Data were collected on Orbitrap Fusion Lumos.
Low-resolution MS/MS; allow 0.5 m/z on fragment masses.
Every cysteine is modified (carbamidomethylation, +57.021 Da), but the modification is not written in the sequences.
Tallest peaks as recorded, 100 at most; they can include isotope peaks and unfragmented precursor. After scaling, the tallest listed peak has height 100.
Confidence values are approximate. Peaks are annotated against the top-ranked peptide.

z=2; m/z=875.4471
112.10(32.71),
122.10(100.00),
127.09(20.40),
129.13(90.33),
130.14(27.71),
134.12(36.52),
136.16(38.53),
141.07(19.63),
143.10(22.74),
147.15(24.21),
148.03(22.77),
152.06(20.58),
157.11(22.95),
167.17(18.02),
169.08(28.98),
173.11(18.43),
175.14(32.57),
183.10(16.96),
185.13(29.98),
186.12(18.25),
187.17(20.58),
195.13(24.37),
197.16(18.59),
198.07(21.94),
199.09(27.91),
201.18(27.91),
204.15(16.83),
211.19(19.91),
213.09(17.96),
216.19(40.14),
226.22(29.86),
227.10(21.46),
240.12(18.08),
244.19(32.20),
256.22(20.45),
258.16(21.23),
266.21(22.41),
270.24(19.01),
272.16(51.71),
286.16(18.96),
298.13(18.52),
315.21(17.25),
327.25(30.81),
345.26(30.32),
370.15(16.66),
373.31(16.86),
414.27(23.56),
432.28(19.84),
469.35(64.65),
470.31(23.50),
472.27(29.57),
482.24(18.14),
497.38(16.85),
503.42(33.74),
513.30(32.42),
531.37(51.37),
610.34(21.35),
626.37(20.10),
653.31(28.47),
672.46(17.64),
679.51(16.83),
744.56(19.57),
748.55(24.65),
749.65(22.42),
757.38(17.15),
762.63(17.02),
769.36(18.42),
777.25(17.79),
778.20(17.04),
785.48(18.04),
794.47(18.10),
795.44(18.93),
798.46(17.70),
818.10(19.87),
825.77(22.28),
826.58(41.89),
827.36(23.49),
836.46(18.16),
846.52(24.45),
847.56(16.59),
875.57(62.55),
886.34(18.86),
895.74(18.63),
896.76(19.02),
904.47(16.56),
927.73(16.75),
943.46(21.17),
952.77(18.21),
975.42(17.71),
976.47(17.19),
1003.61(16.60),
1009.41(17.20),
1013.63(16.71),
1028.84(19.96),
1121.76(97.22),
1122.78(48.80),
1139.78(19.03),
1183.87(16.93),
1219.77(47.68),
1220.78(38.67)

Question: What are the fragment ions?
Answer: 129.13 y1-H2O, 147.15 y1, 199.09 b2-NH3, 216.19 b2, 327.25 b3-H2O, 345.26 b3, 414.27 b4-H2O, 432.28 b4, 469.35 y4, 470.31 y4 isotope, 497.38 y8 2+, 513.30 b5-H2O, 531.37 b5, 610.34 b6-H2O or y10 2+, 748.55 y7-H3PO4, 757.38 b7, 826.58 parent-H3PO4 2+, 846.52 y7, 847.56 y7 isotope, 904.47 b8, 1121.76 y10-H3PO4, 1219.77 y10

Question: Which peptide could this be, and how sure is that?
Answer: SKESVPEFPLS[Phospho]PPKK
Confidence in the match: high, 95%

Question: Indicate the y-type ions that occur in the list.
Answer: y1, y4, y7, y8 and y10.

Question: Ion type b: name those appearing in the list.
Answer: b2, b3, b4, b5, b7 and b8.